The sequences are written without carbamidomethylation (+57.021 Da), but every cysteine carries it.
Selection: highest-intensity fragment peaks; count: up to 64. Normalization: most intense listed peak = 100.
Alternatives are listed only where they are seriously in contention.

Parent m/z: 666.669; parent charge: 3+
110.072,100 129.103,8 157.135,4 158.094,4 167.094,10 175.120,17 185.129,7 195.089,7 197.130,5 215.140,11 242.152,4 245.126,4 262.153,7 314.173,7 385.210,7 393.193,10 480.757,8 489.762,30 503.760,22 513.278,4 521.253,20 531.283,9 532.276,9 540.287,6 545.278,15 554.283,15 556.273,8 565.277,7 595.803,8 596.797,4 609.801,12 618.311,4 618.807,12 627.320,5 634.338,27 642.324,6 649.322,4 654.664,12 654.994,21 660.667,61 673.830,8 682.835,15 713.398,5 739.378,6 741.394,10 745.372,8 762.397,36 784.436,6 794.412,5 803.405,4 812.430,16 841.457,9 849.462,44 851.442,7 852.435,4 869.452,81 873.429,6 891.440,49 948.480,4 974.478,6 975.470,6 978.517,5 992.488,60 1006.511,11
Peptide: ELNREVAGHTEQLQMSR (near certain)
Molecular formula: C81H136N28O29S | Matched intensity: 78% | Bond coverage: 13 of 16 | Taxon: Homo sapiens | Peptide ends: one end was not made by the enzyme
Peak labels: 110.07 imm(H), 869.45 b8, 660.67 parent-H2O+++, 992.49 y8, 891.44 y7, 762.40 y6, 634.34 y5, 503.76 b9++, 521.25 y4, 175.12 y1, 812.43 b7, 682.84 b12++, 554.28 b10++, 545.28 b10-H2O++, 618.81 b11++, 609.80 b11-H2O++, 1006.51 b9, 215.14 a2, 393.19 y3, 741.39 b6, 167.09 internal GH-CO, 841.46 a8, 556.27 y9-H2O++, 745.37 y6-NH3, 673.83 b12-H2O++, 851.44 b8-H2O, 565.28 y9++, 262.15 y2, 195.09 internal GH, 975.47 y8-NH3, 784.44 a7, 873.43 y7-H2O, 642.32 b5, 974.48 y8-H2O, 739.38 b13++, 713.40 a6, 794.41 b7-H2O, 978.52 a9, 245.13 y2-NH3, 803.41 b14++, 242.15 internal QL, 158.09 y1-NH3, 513.28 b4

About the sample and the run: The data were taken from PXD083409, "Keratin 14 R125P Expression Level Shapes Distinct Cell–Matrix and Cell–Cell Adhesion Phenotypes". organism=Homo sapiens. Conditions of this sample: material: integrin adhesion complexes from keratinocytes; time: 72 h culture; extract: DTBP-crosslinked integrin adhesion complex isolation, in-gel trypsin digestion. enzyme=trypsin. The mass spectrometer used for acquisition was Q Exactive HF.